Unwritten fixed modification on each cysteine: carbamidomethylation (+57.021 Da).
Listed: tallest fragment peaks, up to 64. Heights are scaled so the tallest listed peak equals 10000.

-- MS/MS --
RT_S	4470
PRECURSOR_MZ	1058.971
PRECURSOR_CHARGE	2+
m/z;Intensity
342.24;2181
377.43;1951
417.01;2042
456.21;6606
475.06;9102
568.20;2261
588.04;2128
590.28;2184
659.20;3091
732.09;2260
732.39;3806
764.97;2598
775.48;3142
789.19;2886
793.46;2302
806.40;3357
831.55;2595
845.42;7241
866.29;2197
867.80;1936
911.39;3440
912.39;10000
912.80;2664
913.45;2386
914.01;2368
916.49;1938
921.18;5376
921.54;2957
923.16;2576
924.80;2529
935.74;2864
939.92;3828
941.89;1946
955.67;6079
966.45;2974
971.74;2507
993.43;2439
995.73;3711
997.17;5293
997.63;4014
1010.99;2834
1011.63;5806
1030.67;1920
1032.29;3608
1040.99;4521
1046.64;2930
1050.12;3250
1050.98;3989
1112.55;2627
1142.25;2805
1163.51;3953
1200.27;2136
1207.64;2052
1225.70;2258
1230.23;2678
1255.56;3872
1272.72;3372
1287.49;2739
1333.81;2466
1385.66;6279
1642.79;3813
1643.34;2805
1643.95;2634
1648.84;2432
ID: (fo)-GNAQGFEICTVNHADGGSVR
Certainty: low, 40%
Neutral mass: 2115.927 Da
Interpreted peaks: 475.06 y5 | 590.28 y6 | 912.39 y9 | 1011.63 y10 | 1112.55 y11 | 1272.72 y12 | 1385.66 y13 | 831.55 y15++ | 456.21 b5 | 732.39 b7 | 845.42 b8 | 1642.79 b15 | 993.43 y10-H2O | 1050.12 p-H2O++

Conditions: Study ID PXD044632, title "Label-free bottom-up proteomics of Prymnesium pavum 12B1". Sample organism: Prymnesium parvum. Protein cleavage by trypsin. Fragmentation by CID; spectra measured on Orbitrap Fusion. Fragment m/z values are accurate only to about 0.5.